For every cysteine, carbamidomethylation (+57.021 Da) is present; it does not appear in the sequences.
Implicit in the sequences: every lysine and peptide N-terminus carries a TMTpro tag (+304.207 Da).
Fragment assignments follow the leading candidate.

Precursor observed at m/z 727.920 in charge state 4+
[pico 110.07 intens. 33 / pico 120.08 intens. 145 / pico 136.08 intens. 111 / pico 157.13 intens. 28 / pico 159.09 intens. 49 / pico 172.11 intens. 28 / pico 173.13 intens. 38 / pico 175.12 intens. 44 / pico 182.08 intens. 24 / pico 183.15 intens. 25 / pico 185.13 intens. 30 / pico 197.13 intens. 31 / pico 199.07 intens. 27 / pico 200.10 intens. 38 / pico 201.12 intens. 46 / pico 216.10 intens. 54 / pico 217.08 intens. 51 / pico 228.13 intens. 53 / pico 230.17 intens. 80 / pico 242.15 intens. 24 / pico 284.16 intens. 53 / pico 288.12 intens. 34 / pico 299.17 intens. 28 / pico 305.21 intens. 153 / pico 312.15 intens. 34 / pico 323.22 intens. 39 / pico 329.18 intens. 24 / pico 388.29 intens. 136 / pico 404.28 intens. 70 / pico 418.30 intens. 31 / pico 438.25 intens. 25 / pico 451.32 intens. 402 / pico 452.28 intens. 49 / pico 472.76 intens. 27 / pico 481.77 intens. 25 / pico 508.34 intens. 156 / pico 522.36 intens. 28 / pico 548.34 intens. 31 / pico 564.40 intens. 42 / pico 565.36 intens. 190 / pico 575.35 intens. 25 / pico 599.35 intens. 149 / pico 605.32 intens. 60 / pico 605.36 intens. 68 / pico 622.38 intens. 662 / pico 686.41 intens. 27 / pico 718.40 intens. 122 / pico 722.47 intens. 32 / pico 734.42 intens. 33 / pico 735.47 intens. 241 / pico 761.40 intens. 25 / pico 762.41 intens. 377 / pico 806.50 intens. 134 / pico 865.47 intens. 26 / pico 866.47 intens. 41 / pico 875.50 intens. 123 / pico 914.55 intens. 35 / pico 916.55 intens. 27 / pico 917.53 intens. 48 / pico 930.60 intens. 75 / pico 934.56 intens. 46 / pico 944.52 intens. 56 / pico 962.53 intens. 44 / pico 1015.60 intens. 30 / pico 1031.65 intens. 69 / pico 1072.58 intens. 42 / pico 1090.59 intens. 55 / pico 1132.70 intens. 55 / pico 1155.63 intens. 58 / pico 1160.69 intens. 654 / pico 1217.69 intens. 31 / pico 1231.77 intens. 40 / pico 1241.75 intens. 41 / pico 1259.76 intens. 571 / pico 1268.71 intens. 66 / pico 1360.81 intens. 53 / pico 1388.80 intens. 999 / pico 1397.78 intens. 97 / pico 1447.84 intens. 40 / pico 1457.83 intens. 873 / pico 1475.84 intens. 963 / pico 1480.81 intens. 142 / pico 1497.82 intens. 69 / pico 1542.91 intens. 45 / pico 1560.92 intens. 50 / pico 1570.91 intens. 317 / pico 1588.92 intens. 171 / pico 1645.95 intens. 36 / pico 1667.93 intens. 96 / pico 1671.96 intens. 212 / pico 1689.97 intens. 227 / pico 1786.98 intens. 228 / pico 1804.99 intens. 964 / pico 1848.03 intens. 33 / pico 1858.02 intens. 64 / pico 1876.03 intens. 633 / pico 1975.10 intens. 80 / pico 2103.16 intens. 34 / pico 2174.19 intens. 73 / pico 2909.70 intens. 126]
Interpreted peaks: 157.13 int(AL-CO) | 172.11 int(QA-CO) | 173.13 int(IS-CO) | 185.13 int(AL) | 199.07 int(ES-H2O) | 200.10 int(QA) | 201.12 int(IS) | 217.08 int(ES) | 228.13 int(VQ) | 242.15 int(ALG) | 288.12 int(TDA) | 299.17 int(AVQ) | 305.21 whole tag | 451.32 y1+ | 548.34 y2-NH3+ | 565.36 y2+ | 605.36 y3-NH3+ | 622.38 y3+ | 735.47 y4+ | 806.50 y5+ | 866.47 y14-NH3++ | 917.53 y6-NH3+ | 930.60 b6+ | 934.56 y6+ | 1031.65 b7+ | 1132.70 a8+ | 1160.69 b8+ | 1231.77 a9+ | 1241.75 b9-H2O+ | 1259.76 b9+ | 1360.81 a10+ | 1388.80 b10+ | 1447.84 a11+ | 1457.83 b11-H2O+ | 1475.84 b11+ | 1560.92 a12+ | 1570.91 b12-H2O+ | 1588.92 b12+ | 1671.96 b13-H2O+ | 1689.97 b13+ | 1786.98 b14-H2O+ | 1804.99 b14+ | 1848.03 a15+ | 1858.02 b15-H2O+ | 1876.03 b15+ | 1975.10 b16+ | 2103.16 b17+ | 2174.19 b18+
Peptide call: RISGLVTEVESLTDAVQALGNK
Confidence: 0.99
Modified residues: only the fixed ones
Calculated monoisotopic mass: 2907.6526 Da
Cleavages seen: 16 of 21
Species: Mus musculus

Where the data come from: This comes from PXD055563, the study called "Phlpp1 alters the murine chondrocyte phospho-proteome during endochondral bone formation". Species: Mus musculus. Sample details: material: chondrocytes; extract: total protein (unenriched); fraction: 12. Digestion of the proteins employed trypsin. Mass spectrometer: Orbitrap Fusion Lumos.